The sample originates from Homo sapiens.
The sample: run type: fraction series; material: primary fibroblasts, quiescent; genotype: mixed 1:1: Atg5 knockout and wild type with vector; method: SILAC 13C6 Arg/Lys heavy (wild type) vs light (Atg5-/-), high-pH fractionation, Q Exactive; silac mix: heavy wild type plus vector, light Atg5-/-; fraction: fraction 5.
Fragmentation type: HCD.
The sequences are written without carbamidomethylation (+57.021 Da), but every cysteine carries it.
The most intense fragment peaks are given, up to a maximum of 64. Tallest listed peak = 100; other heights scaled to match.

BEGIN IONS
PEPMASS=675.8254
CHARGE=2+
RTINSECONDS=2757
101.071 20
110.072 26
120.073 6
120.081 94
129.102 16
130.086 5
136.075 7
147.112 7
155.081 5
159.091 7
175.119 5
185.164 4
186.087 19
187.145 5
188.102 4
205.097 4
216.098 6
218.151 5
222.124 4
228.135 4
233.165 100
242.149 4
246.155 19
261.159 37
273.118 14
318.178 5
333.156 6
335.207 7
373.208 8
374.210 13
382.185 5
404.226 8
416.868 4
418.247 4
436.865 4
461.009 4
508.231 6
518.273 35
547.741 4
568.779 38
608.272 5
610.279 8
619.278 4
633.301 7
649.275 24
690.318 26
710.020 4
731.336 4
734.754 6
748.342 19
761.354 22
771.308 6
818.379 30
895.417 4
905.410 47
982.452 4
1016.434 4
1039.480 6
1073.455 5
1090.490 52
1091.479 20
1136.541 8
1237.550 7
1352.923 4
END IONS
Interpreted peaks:
* 101.071 = Imm-Q
* 120.081 = Imm-F
* 129.102 = y1-H2O
* 130.086 = y1-NH3
* 147.112 = y1
* 159.091 = Imm-W
* 186.087 = internal-GQ
* 188.102 = internal-QS-CO
* 205.097 = internal-FG
* 216.098 = internal-QS
* 218.151 = y2
* 233.165 = a2
* 261.159 = b2
* 273.118 = internal-GQS
* 318.178 = b3
* 333.156 = internal-FGQ
* 404.226 = y3
* 508.231 = y10-H2O++
* 518.273 = y4
* 610.279 = y12-H2O++
* 619.278 = y12++
* 633.301 = y5
* 690.318 = y6
* 761.354 = y7
* 818.379 = y8
* 905.410 = y9
* 1016.434 = y10-NH3
* 1073.455 = y11-NH3
* 1090.490 = y11
* 1237.550 = y12
ID: IFGQSGAGN[+0.9840]NWAK (highly likely)
Mods: deamidation on N9; Monoisotopic mass: 1349.6364 Da; Error: -0.1 ppm; Explained intensity: 67%; Bond coverage: 12 of 12; Protein match: Tubulin beta-3 chain (TUBB3, Q13509); Protein's organism: Homo sapiens; Precursor neutral mass: 1349.636 Da; Residues whose order the peaks leave open: none